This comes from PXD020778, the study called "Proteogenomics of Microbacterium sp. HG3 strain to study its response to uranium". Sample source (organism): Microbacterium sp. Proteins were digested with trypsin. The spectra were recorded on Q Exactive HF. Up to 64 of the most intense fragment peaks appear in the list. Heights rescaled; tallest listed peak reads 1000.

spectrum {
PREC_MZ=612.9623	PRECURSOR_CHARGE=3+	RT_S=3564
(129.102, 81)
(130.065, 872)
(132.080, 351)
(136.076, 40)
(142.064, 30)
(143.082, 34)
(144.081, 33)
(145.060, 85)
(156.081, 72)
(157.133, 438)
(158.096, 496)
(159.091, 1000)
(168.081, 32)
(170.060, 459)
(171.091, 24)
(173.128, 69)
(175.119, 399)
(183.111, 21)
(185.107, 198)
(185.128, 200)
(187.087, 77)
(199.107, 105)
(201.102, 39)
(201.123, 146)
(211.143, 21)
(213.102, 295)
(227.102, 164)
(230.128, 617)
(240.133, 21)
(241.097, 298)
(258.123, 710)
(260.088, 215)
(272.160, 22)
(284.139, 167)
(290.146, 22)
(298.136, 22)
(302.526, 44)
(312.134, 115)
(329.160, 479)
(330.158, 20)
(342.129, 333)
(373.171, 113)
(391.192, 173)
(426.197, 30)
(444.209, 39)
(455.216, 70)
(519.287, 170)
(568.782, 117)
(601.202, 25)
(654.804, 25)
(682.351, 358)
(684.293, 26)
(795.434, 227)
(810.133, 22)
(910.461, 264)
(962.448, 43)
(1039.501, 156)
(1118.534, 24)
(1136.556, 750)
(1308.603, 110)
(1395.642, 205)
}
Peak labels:
imm(Y): 136.076
int(AA): 143.082
int(SG): 145.060
int(AL-CO): 157.133
imm(W): 159.091
int(LS-CO): 173.128
y1: 175.119
int(LS-H2O): 183.111
int(AL): 185.128
int(PE-CO): 199.107
int(LS): 201.123
int(PE): 227.102
a2: 230.128
b2: 258.123
int(SGD): 260.088
int(ALS): 272.160
y2: 290.146
b3: 329.160
int(DPE): 342.129
int(LSGD): 373.171
y3: 391.192
int(PEDI): 455.216
y4: 519.287
y9^2: 568.782
y11^2: 654.804
y5: 682.351
y6: 795.434
y7: 910.461
y8: 1039.501
y9: 1136.556
y11: 1308.603
y12: 1395.642
Leading candidate: WAALSGDPEDIYKTDR
Reliability: confident
Runners-up: -
Modifications: none
Elemental formula: C81H121N21O28
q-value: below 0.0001
Residues whose order the peaks leave open: W1-A2, G6-D7